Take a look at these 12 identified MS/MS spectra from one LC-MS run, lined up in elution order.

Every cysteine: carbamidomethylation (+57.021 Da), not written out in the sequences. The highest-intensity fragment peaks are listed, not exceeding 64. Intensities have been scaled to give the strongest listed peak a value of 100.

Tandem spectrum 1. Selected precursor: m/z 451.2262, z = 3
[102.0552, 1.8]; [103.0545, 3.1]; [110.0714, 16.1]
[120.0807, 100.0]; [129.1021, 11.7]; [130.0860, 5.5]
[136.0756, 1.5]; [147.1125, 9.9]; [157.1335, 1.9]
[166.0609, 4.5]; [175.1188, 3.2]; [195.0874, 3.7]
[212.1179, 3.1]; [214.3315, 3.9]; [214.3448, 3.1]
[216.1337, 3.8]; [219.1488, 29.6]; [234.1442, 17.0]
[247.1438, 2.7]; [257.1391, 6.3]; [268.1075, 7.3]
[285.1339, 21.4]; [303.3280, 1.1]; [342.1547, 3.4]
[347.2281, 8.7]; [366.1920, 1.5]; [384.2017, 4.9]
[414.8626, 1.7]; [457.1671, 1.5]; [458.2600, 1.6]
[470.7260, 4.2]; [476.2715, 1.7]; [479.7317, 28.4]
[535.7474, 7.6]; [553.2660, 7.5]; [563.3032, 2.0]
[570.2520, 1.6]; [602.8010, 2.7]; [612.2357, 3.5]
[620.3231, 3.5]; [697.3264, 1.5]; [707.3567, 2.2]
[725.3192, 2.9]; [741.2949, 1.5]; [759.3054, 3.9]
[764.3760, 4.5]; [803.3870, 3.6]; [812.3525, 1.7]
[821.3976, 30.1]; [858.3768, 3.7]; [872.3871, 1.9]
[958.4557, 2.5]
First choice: FVFHGGSGSELSK, very strong
Bond coverage: 12 of 12
Order not fixed by the main ion series: none
Peak assignments: 102.0552 = immonium E; 110.0714 = immonium H; 120.0807 = immonium F; 129.1021 = y1-H2O; 130.0860 = y1-NH3; 147.1125 = y1; 195.0874 = internal-HG; 216.1337 = y2-H2O; 219.1488 = a2; 234.1442 = y2; 247.1438 = b2; 257.1391 = internal-FH-CO; 285.1339 = internal-FH; 342.1547 = internal-FHG; 347.2281 = y3; 384.2017 = internal-VFH; 458.2600 = y4-H2O; 470.7260 = y10-H2O++; 476.2715 = y4; 479.7317 = y10++; 553.2660 = y11++; 563.3032 = y5; 602.8010 = y12++; 620.3231 = y6; 707.3567 = y7; 764.3760 = y8; 803.3870 = y9-H2O; 821.3976 = y9; 958.4557 = y10

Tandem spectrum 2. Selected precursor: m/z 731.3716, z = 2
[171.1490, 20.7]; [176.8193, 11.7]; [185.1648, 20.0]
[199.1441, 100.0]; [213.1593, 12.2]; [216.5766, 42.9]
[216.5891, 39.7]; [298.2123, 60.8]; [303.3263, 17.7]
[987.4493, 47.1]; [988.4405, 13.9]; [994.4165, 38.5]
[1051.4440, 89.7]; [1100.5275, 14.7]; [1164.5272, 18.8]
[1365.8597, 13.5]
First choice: VVVLGGGDSAM[Oxidation]DAVR, strong
Bond coverage: 4 of 14
Order not fixed by the main ion series: G6-R15
Peak assignments: 171.1490 = a2; 185.1648 = internal-VL-CO; 199.1441 = b2; 213.1593 = internal-VL; 298.2123 = b3; 987.4493 = y11-CH4SO; 994.4165 = y10; 1051.4440 = y11; 1100.5275 = y12-CH4SO; 1164.5272 = y12

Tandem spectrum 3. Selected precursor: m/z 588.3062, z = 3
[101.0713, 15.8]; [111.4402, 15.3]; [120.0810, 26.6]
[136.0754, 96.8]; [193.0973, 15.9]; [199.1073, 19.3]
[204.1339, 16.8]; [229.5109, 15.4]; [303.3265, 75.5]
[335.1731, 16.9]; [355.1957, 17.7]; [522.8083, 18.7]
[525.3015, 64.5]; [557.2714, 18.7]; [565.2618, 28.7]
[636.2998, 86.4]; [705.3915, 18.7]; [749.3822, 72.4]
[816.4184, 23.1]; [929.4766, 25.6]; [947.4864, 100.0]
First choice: IPSAVGYQPTLATEMGK, strong
Bond coverage: 7 of 16
Order not fixed by the main ion series: I1-G6, Y7-Q8, P9-T10, T13-E14, G16-K17
Peak assignments: 101.0713 = immonium Q; 136.0754 = immonium Y; 199.1073 = internal-PT; 204.1339 = y2; 335.1731 = y3; 355.1957 = internal-PSAV; 525.3015 = b6; 565.2618 = y5; 636.2998 = y6; 749.3822 = y7; 816.4184 = b8; 929.4766 = y9-H2O; 947.4864 = y9

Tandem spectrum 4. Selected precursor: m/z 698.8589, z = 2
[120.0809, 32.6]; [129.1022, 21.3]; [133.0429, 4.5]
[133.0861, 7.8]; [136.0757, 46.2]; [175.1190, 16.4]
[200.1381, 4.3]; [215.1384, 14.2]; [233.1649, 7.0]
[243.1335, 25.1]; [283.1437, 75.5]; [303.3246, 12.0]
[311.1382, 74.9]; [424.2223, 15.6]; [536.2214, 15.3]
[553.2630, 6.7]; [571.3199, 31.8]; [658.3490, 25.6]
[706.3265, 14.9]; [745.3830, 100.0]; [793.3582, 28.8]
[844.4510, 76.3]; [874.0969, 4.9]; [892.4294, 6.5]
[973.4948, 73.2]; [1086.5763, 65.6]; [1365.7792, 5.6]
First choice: YFLEVSSPGLER, very strong
Bond coverage: 7 of 11
Order not fixed by the main ion series: Y1-F2, P8-E11
Peak assignments: 120.0809 = immonium F; 136.0757 = immonium Y; 175.1190 = y1; 215.1384 = internal-LE-CO; 243.1335 = internal-LE; 283.1437 = a2; 311.1382 = b2; 424.2223 = b3; 553.2630 = b4; 571.3199 = y5; 658.3490 = y6; 745.3830 = y7; 844.4510 = y8; 973.4948 = y9; 1086.5763 = y10
Apparently also in the isolation window: LGWDKNDICVVSGIGCSGR (3+, m/z 698.34): 536.2214 = y5; 706.3265 = y7; 793.3582 = y8; 892.4294 = y9

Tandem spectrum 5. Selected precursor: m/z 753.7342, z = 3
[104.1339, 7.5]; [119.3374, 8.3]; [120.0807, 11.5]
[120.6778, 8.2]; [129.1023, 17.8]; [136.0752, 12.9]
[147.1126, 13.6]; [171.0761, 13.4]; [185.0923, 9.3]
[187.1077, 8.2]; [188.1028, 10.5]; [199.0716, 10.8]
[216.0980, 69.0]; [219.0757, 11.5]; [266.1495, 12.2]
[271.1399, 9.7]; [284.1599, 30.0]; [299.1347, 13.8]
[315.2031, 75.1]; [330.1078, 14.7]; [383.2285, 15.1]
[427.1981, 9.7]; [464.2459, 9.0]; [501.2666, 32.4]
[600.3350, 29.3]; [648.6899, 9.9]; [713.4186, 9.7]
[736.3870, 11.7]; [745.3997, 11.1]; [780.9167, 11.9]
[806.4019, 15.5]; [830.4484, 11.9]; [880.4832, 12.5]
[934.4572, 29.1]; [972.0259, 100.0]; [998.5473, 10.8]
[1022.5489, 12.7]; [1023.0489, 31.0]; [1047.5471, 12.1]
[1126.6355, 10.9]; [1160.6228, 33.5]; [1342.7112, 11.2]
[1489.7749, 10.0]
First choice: NTTPSVVAFTDKGEVLVGEPAK, very strong
Bond coverage: 12 of 21
Order not fixed by the main ion series: N1-T2, P4-V7, T10-D11, G13-V15, G18-E19, P20-A21
Peak assignments: 120.0807 = immonium F; 129.1023 = y1-H2O; 147.1126 = y1; 185.0923 = internal-PS; 187.1077 = internal-SV; 188.1028 = a2; 199.0716 = b2-NH3; 216.0980 = b2; 266.1495 = internal-PSV-H2O; 284.1599 = internal-PSV; 299.1347 = b3-H2O; 315.2031 = y3; 383.2285 = internal-PSVV; 501.2666 = y5; 600.3350 = y6; 713.4186 = y7; 736.3870 = y14-H2O++; 745.3997 = y14++; 780.9167 = y15++; 972.0259 = y19++; 998.5473 = y10; 1022.5489 = y20++; 1126.6355 = y11; 1342.7112 = y13; 1489.7749 = y14

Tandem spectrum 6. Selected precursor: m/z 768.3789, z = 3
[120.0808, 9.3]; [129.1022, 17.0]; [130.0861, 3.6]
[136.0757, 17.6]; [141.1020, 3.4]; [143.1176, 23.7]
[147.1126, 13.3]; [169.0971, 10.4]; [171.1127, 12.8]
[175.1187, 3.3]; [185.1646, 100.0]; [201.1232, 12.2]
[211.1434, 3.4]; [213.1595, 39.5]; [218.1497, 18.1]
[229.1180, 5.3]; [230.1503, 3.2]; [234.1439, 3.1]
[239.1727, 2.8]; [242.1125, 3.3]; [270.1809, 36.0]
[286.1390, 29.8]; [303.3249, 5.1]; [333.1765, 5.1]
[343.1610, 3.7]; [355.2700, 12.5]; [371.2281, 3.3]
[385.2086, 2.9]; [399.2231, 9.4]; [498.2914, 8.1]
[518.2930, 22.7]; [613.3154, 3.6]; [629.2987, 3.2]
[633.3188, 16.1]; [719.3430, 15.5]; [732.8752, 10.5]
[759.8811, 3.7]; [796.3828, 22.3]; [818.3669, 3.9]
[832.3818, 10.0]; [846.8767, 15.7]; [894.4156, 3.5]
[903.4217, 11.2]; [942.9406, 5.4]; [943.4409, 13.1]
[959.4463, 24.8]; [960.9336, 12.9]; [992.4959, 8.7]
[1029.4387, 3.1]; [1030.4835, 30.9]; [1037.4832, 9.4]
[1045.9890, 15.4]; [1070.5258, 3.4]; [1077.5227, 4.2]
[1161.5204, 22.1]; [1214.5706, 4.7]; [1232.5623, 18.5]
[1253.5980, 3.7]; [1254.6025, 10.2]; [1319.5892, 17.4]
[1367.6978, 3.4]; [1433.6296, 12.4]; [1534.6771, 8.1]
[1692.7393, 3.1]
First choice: VIGIDLGTTNSAMAYYDGKDAK, very strong
Bond coverage: 19 of 21
Order not fixed by the main ion series: V1-I2, G18-K19
Peak assignments: 129.1022 = y1-H2O; 130.0861 = y1-NH3; 136.0757 = immonium Y; 143.1176 = internal-IG-CO; 147.1126 = y1; 171.1127 = internal-IG; 185.1646 = a2; 201.1232 = y2-NH3; 213.1595 = b2; 218.1497 = y2; 229.1180 = internal-ID; 270.1809 = b3; 286.1390 = internal-GID; 333.1765 = y3; 399.2231 = internal-IGID; 498.2914 = b5; 518.2930 = y5; 633.3188 = y6; 796.3828 = y7; 818.3669 = y15++; 846.8767 = y16++; 894.4156 = y17-H2O++; 903.4217 = y17++; 959.4463 = y8; 960.9336 = y18++; 1030.4835 = y9; 1037.4832 = y20-NH3++; 1045.9890 = y20++; 1161.5204 = y10; 1232.5623 = y11; 1319.5892 = y12; 1433.6296 = y13; 1534.6771 = y14; 1692.7393 = y16

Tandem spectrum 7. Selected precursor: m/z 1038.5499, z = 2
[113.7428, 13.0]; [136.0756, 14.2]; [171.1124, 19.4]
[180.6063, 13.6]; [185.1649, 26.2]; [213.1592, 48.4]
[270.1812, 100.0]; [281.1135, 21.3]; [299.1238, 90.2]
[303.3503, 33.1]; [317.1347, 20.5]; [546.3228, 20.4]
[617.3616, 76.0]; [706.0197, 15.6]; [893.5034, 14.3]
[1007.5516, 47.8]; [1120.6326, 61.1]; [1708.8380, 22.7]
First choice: VIGVGGGGNNMINYIATQGIK, strong
Bond coverage: 7 of 20
Order not fixed by the main ion series: V1-I2, V4-M11, Y14-I15, T17-K21
Peak assignments: 136.0756 = immonium Y; 171.1124 = internal-IG; 185.1649 = a2; 213.1592 = b2; 270.1812 = b3; 546.3228 = y5; 617.3616 = y6; 893.5034 = y8; 1007.5516 = y9; 1120.6326 = y10

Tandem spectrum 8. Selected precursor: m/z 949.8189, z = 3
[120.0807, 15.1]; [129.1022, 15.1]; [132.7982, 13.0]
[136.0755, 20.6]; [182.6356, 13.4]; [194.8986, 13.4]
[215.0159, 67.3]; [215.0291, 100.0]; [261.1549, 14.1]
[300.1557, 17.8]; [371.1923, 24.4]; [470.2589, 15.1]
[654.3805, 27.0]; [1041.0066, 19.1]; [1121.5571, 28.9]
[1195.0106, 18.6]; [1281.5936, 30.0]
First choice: VAEAVLANPGTM[Oxidation]GILICGSGIGM[Oxidation]SLAANK, strong
Bond coverage: 7 of 28
Order not fixed by the main ion series: V1-E3, L6-A7, N8-I16, G18-A27, N28-K29
Peak assignments: 129.1022 = y1-H2O; 261.1549 = y2; 300.1557 = b3; 371.1923 = b4; 470.2589 = b5; 654.3805 = b7; 1121.5571 = y12; 1281.5936 = y13

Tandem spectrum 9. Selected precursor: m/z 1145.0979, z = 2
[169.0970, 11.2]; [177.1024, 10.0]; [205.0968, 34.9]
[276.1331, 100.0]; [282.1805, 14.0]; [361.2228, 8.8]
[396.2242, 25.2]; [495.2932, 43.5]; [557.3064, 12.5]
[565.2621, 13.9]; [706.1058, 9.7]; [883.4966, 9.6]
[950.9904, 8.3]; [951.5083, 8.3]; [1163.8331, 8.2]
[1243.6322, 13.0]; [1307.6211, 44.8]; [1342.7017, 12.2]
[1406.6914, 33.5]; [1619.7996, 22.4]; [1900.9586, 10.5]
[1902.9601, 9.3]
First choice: GFALPAINVVGTNSVNAVM[Oxidation]EAAK, strong
Bond coverage: 8 of 22
Order not fixed by the main ion series: G1-F2, P5-A6, N8-V9, G11-V18, M19-K23
Peak assignments: 169.0970 = internal-PA; 177.1024 = a2; 205.0968 = b2; 276.1331 = b3; 282.1805 = internal-ALP; 396.2242 = internal-PAIN; 495.2932 = internal-PAINV; 557.3064 = b6; 565.2621 = y5; 883.4966 = b9; 950.9904 = y19++; 1307.6211 = y13; 1406.6914 = y14; 1619.7996 = y16; 1900.9586 = y19

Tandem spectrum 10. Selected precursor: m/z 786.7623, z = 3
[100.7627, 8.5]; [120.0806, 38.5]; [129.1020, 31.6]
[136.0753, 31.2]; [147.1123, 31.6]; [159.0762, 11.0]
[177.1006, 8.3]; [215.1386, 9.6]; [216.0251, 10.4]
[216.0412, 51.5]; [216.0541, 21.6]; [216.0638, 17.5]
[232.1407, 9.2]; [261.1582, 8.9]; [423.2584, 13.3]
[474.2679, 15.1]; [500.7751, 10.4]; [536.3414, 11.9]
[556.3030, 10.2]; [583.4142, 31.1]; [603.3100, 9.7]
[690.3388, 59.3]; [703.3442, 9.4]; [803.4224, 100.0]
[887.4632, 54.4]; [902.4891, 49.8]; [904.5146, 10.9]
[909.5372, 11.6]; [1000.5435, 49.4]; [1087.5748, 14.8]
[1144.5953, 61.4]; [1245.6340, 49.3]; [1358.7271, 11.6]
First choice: KAM[Oxidation]LQDIAILTGGQVISEELGR, very strong
Bond coverage: 12 of 21
Order not fixed by the main ion series: K1-D6, I7-A8, G13-Q14, E19-L20, G21-R22
Peak assignments: 159.0762 = internal-TG; 215.1386 = internal-LT; 232.1407 = y2; 474.2679 = y4; 500.7751 = b9++; 603.3100 = y5; 690.3388 = y6; 703.3442 = b6; 803.4224 = y7; 887.4632 = b8; 902.4891 = y8; 1000.5435 = b9; 1087.5748 = y10; 1144.5953 = y11; 1245.6340 = y12; 1358.7271 = y13

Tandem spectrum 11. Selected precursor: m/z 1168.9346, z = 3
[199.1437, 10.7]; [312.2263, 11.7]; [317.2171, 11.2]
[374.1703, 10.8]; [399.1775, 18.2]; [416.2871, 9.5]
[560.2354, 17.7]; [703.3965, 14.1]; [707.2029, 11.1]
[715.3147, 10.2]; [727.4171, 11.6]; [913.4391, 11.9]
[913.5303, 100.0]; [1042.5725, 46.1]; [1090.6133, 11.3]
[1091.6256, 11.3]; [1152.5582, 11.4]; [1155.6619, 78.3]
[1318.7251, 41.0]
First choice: VVLVNSNPATIMTDPEFADATYIEPITADVVAK, strong
Bond coverage: 9 of 32
Order not fixed by the main ion series: V4-T21, P25-I26, T27-D29, V31-K33
Peak assignments: 199.1437 = b2; 312.2263 = b3; 317.2171 = y3; 374.1703 = internal-PEF; 416.2871 = y4; 560.2354 = internal-PEFAD; 703.3965 = y7; 913.5303 = y9; 1042.5725 = y10; 1090.6133 = b11-H2O; 1091.6256 = b11-H2O isotope; 1155.6619 = y11; 1318.7251 = y12

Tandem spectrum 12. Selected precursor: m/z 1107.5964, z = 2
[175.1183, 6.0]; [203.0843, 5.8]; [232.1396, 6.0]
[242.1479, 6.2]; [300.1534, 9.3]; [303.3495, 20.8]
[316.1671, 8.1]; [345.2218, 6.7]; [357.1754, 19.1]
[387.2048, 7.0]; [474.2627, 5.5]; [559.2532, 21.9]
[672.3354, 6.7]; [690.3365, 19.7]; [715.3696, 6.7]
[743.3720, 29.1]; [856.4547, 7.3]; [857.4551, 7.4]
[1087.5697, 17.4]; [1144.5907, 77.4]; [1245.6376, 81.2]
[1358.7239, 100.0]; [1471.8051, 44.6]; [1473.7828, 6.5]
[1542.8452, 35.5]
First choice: AMLQDIAILTGGQVISEELGR, very strong
Bond coverage: 14 of 20
Order not fixed by the main ion series: A1-M2, Q4-D5, G12-I15, S16-E17
Peak assignments: 175.1183 = y1; 203.0843 = b2; 232.1396 = y2; 242.1479 = internal-LQ; 300.1534 = internal-DIA; 316.1671 = b3; 345.2218 = y3; 357.1754 = internal-LQD; 474.2627 = y4; 559.2532 = b5; 672.3354 = b6; 690.3365 = y6; 743.3720 = b7; 856.4547 = b8; 857.4551 = b8 isotope; 1087.5697 = y10; 1144.5907 = y11; 1245.6376 = y12; 1358.7239 = y13; 1471.8051 = y14; 1542.8452 = y15

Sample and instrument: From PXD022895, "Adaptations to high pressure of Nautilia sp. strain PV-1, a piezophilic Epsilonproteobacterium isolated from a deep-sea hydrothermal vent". The biological source of the sample is Nautilia sp. PV-1. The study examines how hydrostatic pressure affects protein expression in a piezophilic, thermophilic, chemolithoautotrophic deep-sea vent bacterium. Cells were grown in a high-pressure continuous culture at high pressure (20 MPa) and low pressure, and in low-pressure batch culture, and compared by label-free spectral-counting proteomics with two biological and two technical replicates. Cells lysed in Laemmli buffer with sonication and urea, SDS-PAGE gel bands trypsin-digested, peptides desalted on a precolumn and separated on a 75 µm nano column; label-free spectral counting on Q Exactive HF with nanoelectrospray. Recorded for this sample: strain: PV-1; material: cells; genome: NZ_CP026530. Enzyme: trypsin. Mass spectrometer: Q Exactive HF.